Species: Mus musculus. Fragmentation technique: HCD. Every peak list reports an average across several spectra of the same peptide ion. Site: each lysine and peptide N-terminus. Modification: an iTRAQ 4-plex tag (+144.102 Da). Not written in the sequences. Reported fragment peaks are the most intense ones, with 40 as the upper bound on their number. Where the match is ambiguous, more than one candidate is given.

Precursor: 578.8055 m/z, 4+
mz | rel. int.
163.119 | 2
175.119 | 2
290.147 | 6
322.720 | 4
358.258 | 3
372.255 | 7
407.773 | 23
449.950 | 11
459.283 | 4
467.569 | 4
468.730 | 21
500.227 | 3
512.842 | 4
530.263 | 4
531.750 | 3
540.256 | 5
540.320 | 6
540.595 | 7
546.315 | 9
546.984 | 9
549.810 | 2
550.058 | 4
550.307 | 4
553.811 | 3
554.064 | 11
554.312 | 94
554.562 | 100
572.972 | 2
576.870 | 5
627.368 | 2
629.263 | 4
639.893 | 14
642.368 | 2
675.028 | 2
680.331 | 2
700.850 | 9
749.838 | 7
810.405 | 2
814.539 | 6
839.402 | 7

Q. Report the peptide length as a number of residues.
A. Number of residues: 18.

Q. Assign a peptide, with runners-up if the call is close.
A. KVQVAPLQGS(+79.97)PPLSHDDR (secure, 99%)

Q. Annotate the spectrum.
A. 175.12 y1; 290.15 y2; 322.72 b3²⁺; 372.26 b4²⁺; 407.77 b5²⁺; 468.73 y8²⁺; 500.23 y13³⁺; 512.84 b7²⁺; 531.75 y10-H3PO4²⁺; 554.31 precursor-H3PO4⁴⁺; 554.56 precursor-H3PO4⁴⁺ M+1; 576.87 b8²⁺; 629.26 y5; 639.89 b10-H3PO4²⁺; 675.03 b16³⁺; 700.85 y13-H3PO4²⁺; 749.84 y13²⁺; 814.54 b5; 839.40 y7